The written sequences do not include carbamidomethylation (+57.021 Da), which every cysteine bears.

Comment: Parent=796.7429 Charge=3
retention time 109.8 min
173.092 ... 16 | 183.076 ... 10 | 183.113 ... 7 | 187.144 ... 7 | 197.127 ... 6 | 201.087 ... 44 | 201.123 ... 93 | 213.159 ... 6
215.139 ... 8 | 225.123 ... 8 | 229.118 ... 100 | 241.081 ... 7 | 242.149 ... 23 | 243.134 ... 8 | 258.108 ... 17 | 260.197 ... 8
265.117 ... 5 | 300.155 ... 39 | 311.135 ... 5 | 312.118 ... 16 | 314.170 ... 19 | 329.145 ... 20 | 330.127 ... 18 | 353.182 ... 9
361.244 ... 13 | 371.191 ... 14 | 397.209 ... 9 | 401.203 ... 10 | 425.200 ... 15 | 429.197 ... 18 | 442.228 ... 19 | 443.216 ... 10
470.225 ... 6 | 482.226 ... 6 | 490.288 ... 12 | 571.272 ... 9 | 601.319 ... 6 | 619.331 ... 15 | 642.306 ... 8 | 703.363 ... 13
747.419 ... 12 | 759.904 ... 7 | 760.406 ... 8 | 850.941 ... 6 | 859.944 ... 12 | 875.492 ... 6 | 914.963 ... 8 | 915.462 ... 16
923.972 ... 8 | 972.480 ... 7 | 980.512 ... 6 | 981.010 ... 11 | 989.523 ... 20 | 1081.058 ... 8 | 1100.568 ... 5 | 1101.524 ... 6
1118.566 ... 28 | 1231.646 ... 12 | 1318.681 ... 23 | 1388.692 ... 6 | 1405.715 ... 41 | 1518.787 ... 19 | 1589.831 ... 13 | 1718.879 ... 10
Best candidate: VEAELQEALSSLENQKEETIK (prob. 99%)
Mass error: +0.0 ppm; Protein: ATP synthase subunit b', chloroplastic (LOC100527009, C6T308); Order taken from the database: V1-E2, N14-Q15, I20-K21
Labelled peaks: b_2 229.118, a_2 201.123, internal-EA 201.087, y_12 1405.715, b_3 300.155, y_9 1118.566, internal-LQ 242.149, y_11 1318.681, internal-QEA 329.145, y_8 989.523, y_13 1518.787, internal-AEL 314.170, internal-AELQ 442.228, b_4 429.197, internal-EAE 330.127, internal-QE 258.108, y_16-17^2 915.462, internal-EAE-18 312.118, internal-EA-28 173.092, y_5 619.331, internal-ELQ 371.191, y_14 1589.831, y_12^2 703.363, y_3 361.244, y_10 1231.646, y_15^2 859.944, y_6 747.419, y_4 490.288, y_17^2 iso1 981.010, internal-EAEL 443.216, internal-EA-18 183.076, y_15 1718.879, a_4 401.203, internal-ELQ-18 353.182, y_2 260.197, internal-EL-18 225.123, internal-EL 243.134, y_16^2 923.972, internal-TI 215.139, y_13^2 iso1 760.406, y_16-18^2 914.963, internal-TI-28 187.144, y_13^2 759.904, y_5-18 601.319, y_15-18^2 850.941, y_17^2 980.512, y_12-17 1388.692, internal-TI-18 197.127, internal-QEA-18 311.135, y_9-18 1100.568

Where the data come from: The origin of the sample is Glycine max. Sample details: material: leaf; setting: growth chamber, vermiculite; time: 28 days after planting. The peptides come from proteins digested with trypsin. Spectrometer: Q Exactive HF.